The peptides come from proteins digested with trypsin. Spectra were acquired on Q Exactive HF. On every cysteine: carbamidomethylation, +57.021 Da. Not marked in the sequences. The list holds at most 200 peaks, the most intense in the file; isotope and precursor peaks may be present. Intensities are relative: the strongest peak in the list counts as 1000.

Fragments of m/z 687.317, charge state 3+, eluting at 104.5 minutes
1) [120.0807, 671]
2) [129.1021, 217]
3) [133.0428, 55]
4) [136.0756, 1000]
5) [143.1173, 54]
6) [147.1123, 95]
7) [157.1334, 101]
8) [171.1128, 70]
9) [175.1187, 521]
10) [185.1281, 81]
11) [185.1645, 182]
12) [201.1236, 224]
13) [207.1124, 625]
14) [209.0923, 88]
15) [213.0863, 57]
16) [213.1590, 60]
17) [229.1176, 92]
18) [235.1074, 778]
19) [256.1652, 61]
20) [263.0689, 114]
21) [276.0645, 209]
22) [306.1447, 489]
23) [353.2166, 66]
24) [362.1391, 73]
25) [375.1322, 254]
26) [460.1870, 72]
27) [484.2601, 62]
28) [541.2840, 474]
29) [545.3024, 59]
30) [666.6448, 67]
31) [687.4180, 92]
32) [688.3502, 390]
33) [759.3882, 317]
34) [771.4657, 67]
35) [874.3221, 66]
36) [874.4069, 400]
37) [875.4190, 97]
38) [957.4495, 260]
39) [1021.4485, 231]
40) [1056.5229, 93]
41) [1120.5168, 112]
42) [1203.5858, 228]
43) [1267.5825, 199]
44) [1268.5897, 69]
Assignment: YAALCDVFVM(+15.99)DAFGTAHR (confidence 0.99)
Modified residues: oxidation on M10
Bonds covered: 10 of 17
Fragment ions: 120.0807: immonium F, 133.0428: immonium C(cam), 136.0756: immonium Y, 157.1334: int AL-CO, 175.1187: y1, 185.1281: int AL, 207.1124: a2, 235.1074: b2, 256.1652: int AAL, 263.0689: int M(+15.99)D, 276.0645: int CD, 306.1447: b3, 362.1391: int VM(+15.99)D, 375.1322: int CDV, 460.1870: int ALCD, 484.2601: y4, 541.2840: y5, 759.3882: y7, 874.4069: y8, 957.4495: y9-CH4SO, 1021.4485: y9, 1056.5229: y10-CH4SO, 1120.5168: y10, 1203.5858: y11-CH4SO, 1267.5825: y11, 1268.5897: y11 isotope